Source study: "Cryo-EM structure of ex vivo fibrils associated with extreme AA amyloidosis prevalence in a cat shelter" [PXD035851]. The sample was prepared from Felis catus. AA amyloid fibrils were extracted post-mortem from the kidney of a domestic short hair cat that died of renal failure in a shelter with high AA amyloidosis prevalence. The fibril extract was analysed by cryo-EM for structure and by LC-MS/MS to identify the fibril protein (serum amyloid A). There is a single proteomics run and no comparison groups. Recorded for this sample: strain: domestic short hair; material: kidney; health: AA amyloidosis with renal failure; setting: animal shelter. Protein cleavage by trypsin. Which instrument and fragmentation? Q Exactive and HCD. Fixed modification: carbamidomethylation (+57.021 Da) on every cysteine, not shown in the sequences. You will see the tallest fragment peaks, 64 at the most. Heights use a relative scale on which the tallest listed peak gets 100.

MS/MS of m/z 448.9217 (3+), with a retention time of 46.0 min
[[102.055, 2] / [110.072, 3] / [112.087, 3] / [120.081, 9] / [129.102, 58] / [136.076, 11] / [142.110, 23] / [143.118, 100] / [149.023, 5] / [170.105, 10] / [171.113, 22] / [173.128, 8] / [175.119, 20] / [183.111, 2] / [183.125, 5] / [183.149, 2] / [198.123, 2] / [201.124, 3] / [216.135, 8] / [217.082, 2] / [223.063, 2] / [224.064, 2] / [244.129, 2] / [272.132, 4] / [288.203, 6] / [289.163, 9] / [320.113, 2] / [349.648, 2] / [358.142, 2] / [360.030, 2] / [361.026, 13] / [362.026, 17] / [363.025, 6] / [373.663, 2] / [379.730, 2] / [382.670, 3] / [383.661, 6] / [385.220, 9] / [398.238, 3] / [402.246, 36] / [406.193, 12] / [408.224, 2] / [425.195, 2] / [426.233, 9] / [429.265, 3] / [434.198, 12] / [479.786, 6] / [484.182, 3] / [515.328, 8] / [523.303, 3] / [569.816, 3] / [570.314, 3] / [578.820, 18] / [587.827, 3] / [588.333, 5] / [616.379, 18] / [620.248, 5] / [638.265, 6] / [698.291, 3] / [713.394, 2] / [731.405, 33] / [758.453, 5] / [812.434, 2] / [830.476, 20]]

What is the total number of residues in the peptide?
The peptide has 12 residues.

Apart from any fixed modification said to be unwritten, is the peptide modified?
Nope.

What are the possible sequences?
GLESKVDTILNR
Est. probability: 99%

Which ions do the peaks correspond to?
* 102.055 = imm(E)
* 112.087 = imm(R-NH3)
* 143.118 = a2
* 171.113 = b2
* 175.119 = y1
* 198.123 = internal-SK-H2O
* 216.135 = internal-SK
* 217.082 = internal-ES
* 272.132 = y2-NH3
* 289.163 = y2
* 385.220 = y3-NH3
* 402.246 = y3
* 479.786 = y8++
* 515.328 = y4
* 523.303 = y9++
* 578.820 = y10-H2O++
* 587.827 = y10++
* 616.379 = y5
* 713.394 = y6-H2O
* 731.405 = y6
* 830.476 = y7

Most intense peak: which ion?
For m/z 143.118, the assignment is a2: the first 2 residues (GL), charge 1+, minus CO.

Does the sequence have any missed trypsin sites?
1 left uncut: after K5.

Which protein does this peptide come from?
Collagen type VI alpha 3 chain (COL6A3, A0ABI7X184), residues 1651 to 1662.

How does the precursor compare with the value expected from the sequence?
Referenced to the computed m/z of 448.9209, the error is +1.8 ppm.